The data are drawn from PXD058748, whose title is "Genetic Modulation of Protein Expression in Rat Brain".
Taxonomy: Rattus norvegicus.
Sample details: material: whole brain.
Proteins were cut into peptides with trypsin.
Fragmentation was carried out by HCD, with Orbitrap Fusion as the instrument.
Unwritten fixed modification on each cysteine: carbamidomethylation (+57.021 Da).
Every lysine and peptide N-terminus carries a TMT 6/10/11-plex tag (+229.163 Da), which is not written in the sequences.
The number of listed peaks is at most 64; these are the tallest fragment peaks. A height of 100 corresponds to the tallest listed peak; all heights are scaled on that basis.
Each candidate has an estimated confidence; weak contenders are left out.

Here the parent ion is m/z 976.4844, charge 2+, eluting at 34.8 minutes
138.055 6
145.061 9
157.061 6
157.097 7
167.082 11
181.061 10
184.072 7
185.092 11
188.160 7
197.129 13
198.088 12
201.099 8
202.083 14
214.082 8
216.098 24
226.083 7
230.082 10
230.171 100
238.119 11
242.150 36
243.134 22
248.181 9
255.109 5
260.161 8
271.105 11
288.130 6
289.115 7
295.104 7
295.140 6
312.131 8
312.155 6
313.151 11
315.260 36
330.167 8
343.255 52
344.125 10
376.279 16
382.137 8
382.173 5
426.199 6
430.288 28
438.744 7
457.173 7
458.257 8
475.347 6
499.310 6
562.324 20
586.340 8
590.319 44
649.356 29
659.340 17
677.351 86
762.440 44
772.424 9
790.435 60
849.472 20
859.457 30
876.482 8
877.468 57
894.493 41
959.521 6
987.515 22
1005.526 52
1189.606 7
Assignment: ISCSLSQPSAGSSGGSQL, probability 99%
Monoisotopic mass: 1950.9520 Da
Error: +1.2 ppm
Explained intensity: 76%
Cleavages seen: 9 of 17
Taxon: Rattus norvegicus
Measured neutral mass: 1950.954 Da
Annotated peaks: 230.171 -> whole tag, 677.351 -> b4, 790.435 -> b5, 877.468 -> b6, 1005.526 -> b7, 343.255 -> b1, 762.440 -> a5, 590.319 -> b3, 242.150 -> y2-H2O, 315.260 -> a1, 859.457 -> b6-H2O, 649.356 -> a4, 430.288 -> b2, 216.098 -> int(SQ), 243.134 -> y2-NH3, 987.515 -> b7-H2O, 849.472 -> a6, 562.324 -> a3, 659.340 -> b4-H2O, 202.083 -> int(SGG), 198.088 -> int(SQ-H2O), 313.151 -> int(SQP), 167.082 -> int(PS-H2O), 185.092 -> int(PS), 145.061 -> int(GS), 772.424 -> b5-H2O, 330.167 -> y3-NH3, 260.161 -> y2, 1189.606 -> b9, 289.115 -> int(GSSG), 157.097 -> int(PS-CO), 184.072 -> int(SGG-H2O), 295.140 -> int(SQP-H2O)